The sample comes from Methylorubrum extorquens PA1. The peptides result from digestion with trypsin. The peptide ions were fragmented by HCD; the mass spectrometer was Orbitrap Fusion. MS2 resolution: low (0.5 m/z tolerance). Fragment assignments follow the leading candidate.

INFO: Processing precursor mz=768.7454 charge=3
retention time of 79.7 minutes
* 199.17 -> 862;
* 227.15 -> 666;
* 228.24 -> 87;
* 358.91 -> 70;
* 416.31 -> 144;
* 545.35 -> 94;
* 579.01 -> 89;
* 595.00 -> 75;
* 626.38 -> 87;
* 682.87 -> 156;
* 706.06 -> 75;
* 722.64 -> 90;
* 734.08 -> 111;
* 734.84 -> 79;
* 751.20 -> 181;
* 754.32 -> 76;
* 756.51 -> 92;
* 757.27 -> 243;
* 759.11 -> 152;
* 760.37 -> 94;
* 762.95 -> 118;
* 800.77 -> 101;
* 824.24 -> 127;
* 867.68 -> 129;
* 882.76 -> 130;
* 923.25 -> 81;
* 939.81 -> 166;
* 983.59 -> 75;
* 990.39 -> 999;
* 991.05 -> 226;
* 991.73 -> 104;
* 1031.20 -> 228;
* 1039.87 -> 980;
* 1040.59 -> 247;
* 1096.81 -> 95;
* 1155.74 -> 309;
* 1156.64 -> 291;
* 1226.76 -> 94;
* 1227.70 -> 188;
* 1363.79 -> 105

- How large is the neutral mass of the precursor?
  A neutral mass of 2303.214 Da follows from (m/z − 1.00728) × 3.

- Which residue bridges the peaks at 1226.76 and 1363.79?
  The interval measures 137.03 and matches histidine (H), residue mass 137.06.

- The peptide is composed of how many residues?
  Its length is 22 residues.

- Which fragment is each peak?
  y4 = 416.31; y5 = 545.35; y11 = 1155.74; y12 = 1226.76; y13 = 1363.79; y17^2 = 882.76; y18^2 = 939.81; y19^2 = 990.39; y20^2 = 1039.87; b2 = 227.15; b16^2 = 824.24; y9-H2O = 983.59; y10-H2O = 1040.59; b7-NH3 = 754.32; a2 = 199.17; precursor-H2O^3 = 762.95

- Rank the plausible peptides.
  ILVTNDDGIHAPGLETLEGIAR, 99%

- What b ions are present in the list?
  b2 and b16.